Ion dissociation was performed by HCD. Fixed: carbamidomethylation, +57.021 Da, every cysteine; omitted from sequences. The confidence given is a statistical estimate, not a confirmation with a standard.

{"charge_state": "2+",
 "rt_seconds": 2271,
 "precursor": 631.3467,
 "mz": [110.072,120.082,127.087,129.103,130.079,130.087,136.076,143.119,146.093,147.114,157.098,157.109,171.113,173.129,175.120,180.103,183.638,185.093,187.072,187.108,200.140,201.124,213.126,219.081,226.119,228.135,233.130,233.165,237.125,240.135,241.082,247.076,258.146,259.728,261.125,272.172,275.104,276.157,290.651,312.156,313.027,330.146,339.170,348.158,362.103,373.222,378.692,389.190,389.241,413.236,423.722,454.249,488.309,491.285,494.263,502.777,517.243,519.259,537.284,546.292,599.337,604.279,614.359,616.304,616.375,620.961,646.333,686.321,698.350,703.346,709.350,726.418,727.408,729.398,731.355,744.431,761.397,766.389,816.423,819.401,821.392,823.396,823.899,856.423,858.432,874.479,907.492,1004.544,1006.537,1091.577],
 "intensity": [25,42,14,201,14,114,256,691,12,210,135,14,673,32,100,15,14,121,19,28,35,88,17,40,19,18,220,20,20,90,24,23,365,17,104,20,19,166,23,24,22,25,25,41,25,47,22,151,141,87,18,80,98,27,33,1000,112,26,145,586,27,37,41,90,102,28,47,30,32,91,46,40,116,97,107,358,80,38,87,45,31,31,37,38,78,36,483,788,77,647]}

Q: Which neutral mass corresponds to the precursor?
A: Computed: 1260.679 Da. Method: (m/z − 1.00728) × 2.

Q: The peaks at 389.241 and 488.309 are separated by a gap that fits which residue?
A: Observed difference: 99.068. Matching residue: valine (V). Residue mass: 99.068.

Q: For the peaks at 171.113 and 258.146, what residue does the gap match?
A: The separation is 87.033, consistent with serine (S) at residue mass 87.032.

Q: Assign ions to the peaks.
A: y(1)-H2O at 129.10, y(1)-NH3 at 130.09, immonium Y at 136.08, a(2) at 143.12, y(1) at 147.11, internal SP-CO at 157.10, b(2) at 171.11, internal SP at 185.09, internal VS at 187.11, internal QV-CO at 200.14, internal QV at 228.14, internal PY-CO at 233.13, b(3)-H2O at 240.14, b(3) at 258.15, internal PY at 261.13, y(2) at 276.16, internal SPY-H2O at 330.15, internal SPY at 348.16, y(3) at 389.24, y(7)^2 at 454.25, y(4) at 488.31, y(8)-NH3^2 at 494.26, y(8)^2 at 502.78, internal PYQQ at 517.24, internal YQQV at 519.26, y(9)-H2O^2 at 537.28, y(9)^2 at 546.29, y(5)-NH3 at 599.34, y(5) at 616.38, y(6)-H2O at 726.42, y(6)-NH3 at 727.41, internal PYQQVI at 729.40, y(6) at 744.43, b(8)-NH3 at 856.42, y(7) at 907.49, y(8) at 1004.54, y(9) at 1091.58

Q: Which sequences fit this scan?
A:
* AVSPYQQVIEK | 0.99

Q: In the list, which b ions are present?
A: b2 and b3.